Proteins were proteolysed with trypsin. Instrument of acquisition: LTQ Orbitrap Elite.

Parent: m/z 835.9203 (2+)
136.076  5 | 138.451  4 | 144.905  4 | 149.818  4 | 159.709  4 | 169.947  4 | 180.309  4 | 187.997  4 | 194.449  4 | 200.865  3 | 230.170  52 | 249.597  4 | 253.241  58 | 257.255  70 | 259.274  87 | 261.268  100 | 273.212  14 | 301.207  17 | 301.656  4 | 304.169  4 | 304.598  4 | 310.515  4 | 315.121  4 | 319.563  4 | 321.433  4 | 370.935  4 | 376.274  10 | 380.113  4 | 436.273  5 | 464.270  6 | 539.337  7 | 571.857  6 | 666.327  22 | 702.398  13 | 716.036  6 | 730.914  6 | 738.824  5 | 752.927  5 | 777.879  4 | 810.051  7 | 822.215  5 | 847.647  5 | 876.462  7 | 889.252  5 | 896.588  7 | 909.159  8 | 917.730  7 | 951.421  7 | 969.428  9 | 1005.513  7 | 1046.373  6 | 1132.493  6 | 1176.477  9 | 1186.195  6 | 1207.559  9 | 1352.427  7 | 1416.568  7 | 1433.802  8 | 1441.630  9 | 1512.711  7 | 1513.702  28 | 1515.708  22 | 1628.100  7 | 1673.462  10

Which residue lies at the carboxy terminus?
Lysine, symbol K.

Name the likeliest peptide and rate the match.
[+229.1629]-AYSDESSYYK[+229.1629], 0.99

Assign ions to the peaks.
  376.274 y1
  539.337 y2
  702.398 y3
  876.462 y5
  1005.513 y6
  1207.559 y8
  301.207 b1
  464.270 b2
  666.327 b4
  969.428 b7
  1132.493 b8
  951.421 b7-H2O
  273.212 a1
  436.273 a2
  136.076 immonium Y
  230.170 intact tag

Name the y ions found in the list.
y1, y2, y3, y5, y6 and y8.

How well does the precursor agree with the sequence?
Against the calculated m/z of 835.9193, the error is +1.2 ppm.

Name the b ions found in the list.
b1, b2, b4, b7 and b8.